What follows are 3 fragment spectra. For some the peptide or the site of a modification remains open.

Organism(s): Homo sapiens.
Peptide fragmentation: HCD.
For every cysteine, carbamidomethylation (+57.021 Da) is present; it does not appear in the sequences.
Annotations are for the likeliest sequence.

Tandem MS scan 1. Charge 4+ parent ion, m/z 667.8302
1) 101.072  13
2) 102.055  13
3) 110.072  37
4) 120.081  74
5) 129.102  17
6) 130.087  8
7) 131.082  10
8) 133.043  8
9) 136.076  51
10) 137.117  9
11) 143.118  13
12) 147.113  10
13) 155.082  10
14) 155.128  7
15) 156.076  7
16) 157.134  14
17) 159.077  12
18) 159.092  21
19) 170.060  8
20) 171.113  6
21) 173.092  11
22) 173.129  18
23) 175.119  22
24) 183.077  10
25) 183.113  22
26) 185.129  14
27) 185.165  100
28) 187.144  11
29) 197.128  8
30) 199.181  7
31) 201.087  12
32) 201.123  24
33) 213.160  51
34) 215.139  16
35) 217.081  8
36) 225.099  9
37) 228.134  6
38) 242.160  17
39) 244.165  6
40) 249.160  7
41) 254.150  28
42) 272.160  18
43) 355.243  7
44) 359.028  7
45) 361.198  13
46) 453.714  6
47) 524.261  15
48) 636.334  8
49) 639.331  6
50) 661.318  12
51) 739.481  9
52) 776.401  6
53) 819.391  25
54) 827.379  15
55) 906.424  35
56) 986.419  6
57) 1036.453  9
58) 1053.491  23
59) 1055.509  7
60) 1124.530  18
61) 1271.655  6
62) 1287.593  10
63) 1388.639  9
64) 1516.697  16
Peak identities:
175.119,y1 +R
361.198,y2 +W
524.261,y3 +Y
661.318,y4 +H
819.391,y6 +GT
906.424,y7 +S
453.714,y7++
1053.491,y8 +F
1124.530,y9 +A
1287.593,y10 +Y
1388.639,y11 +T
1516.697,y13 +GA
827.379,y14++ +H
1036.453,y18++
213.160,b2 +LV
185.165,a2
131.082,int(SA-CO)
155.082,int(AT-H2O)
157.134,int(AL-CO)
159.077,int(SA)
173.092,int(AT)
173.129,int(LS-CO)
183.113,int(LS-H2O)
185.129,int(AL)
187.144,int(LT-CO)
197.128,int(LT-H2O)
201.123,int(LS)
215.139,int(LT)
254.150,int(LSA-H2O)
272.160,int(LSA)
110.072,Imm-H
120.081,Imm-F
136.076,Imm-Y
159.092,Imm-W
Putative IDs:
  LVLSALTSDN(+0.98)HGATYAFSGTHYWR [moderate, 80%]
  LVLSALTSDNHGATYAFSGTHYWR as its M+1 isotope [very weak, 20%]
A deamidated peptide is hard to tell from a heavier isotope of the unmodified one.
Species: Homo sapiens | Measured neutral mass: 2667.292 Da

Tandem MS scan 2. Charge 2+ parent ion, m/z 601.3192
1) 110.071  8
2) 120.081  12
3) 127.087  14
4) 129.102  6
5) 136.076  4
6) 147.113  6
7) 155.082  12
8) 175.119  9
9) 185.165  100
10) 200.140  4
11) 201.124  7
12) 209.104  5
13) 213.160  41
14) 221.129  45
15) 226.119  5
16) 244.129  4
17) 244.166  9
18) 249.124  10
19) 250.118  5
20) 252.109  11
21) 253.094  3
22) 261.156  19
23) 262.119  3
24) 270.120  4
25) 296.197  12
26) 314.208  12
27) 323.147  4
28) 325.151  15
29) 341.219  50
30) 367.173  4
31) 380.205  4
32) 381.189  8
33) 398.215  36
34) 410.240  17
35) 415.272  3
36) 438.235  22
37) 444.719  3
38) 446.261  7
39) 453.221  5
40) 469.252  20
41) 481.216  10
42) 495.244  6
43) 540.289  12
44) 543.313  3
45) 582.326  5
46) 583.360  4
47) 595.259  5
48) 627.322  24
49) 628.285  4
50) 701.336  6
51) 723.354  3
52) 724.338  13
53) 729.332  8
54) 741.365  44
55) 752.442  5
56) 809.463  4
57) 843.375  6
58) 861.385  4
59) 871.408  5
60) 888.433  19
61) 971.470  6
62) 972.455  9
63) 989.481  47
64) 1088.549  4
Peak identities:
147.113,y1 +K
261.156,y2 +N
398.215,y3 +H
469.252,y4 +A
540.289,y5 +A
627.322,y6 +S
741.365,y7 +N
888.433,y8 +F
444.719,y8++
989.481,y9 +T
495.244,y9++
1088.549,y10 +V
213.160,b2 +LV
314.208,b3 +T
129.102,y1-H2O
244.129,y2-NH3
380.205,y3-H2O
381.189,y3-NH3
723.354,y7-H2O
724.338,y7-NH3
871.408,y8-NH3
971.470,y9-H2O
972.455,y9-NH3
296.197,b3-H2O
185.165,a2
201.124,int(VT)
209.104,int(AH)
221.129,int(TF-CO)
249.124,int(TF)
252.109,int(HN)
262.119,int(FN)
323.147,int(AHN)
367.173,int(SAAH)
110.071,Imm-H
120.081,Imm-F
Putative IDs:
  LVTFNSAAHNK [very strong, 99%]
Precursor mass error: -1.1 ppm | Backbone bonds with an ion: 10 of 10 | Species: Homo sapiens | Measured neutral mass: 1200.624 Da | Order not shown by the fragments: none

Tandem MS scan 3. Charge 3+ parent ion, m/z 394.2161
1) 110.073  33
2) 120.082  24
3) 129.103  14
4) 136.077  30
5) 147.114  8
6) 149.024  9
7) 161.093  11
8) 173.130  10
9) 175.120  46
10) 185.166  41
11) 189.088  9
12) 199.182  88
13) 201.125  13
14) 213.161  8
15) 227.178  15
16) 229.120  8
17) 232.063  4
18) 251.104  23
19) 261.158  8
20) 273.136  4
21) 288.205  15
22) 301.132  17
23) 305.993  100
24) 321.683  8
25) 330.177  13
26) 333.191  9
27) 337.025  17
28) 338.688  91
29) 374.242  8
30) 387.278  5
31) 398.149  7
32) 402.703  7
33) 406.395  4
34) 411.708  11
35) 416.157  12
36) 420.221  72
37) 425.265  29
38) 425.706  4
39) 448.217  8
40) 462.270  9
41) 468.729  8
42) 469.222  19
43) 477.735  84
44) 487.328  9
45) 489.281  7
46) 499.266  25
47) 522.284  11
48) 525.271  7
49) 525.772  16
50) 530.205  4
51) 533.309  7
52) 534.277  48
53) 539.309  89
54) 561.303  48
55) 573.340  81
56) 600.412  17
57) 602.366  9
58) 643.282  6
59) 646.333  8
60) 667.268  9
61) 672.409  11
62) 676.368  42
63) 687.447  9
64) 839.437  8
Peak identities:
175.120,y1 +R
288.205,y2 +I
425.265,y3 +H
539.309,y4 +N
676.368,y5 +H
338.688,y5++
839.437,y6 +Y
420.221,y6++
477.735,y7++ +D
534.277,y8++ +L
227.178,b2 +LL
522.284,y4-NH3
330.177,y5-NH3++
411.708,y6-NH3++
468.729,y7-H2O++
469.222,y7-NH3++
525.271,y8-H2O++
199.182,a2
201.125,int(LD-CO)
229.120,int(LD)
273.136,int(YH-CO)
301.132,int(YH)
416.157,int(DYH)
530.205,int(DYHN)
110.073,Imm-H
136.077,Imm-Y
Putative IDs:
  LLDYHNHIR [very strong, 99%]
Precursor mass error: +9.8 ppm | Backbone bonds with an ion: 8 of 8 | Species: Homo sapiens | Measured neutral mass: 1179.626 Da | Order not shown by the fragments: none